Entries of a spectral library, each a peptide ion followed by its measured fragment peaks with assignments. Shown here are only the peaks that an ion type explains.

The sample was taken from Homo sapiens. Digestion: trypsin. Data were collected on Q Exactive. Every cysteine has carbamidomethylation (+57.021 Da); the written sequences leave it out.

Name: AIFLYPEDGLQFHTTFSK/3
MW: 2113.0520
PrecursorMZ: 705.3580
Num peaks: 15
147.11 4 y1
157.13 42 a2
185.13 25 b2
234.14 12 y2
332.20 56 b3
342.13 9 int(PED)
381.21 8 y3
583.31 11 y5
640.81 8 y11^2
720.36 18 y6
835.40 21 y14^2
867.44 25 y7
1165.62 10 y10
1280.63 26 y11
1506.73 100 y13
Estimated confidence: 99%